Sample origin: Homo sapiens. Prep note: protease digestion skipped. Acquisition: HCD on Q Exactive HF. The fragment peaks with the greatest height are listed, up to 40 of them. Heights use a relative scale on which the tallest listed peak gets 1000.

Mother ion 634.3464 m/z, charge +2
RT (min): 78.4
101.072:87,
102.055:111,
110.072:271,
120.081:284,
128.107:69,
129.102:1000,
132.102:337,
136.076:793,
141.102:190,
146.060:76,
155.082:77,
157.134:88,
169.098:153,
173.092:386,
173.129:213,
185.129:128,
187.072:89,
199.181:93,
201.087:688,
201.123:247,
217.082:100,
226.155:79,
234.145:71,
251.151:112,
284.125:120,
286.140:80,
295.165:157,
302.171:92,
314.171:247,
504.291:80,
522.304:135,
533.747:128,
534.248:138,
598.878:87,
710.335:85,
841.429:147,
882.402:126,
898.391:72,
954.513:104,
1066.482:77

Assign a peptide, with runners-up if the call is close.
1) AEILSKTTEYL [99%]

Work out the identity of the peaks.
132.102 is y1 | 295.165 is y2 | 841.429 is y7 | 954.513 is y8 | 201.087 is b2 | 314.171 is b3 | 173.092 is a2 | 102.055 is imm E | 136.076 is imm Y

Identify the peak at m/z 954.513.
The ion observed at m/z 954.513 is y8. It represents the last 8 residues (LSKTTEYL), charge 1+.

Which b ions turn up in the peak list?
b2 and b3.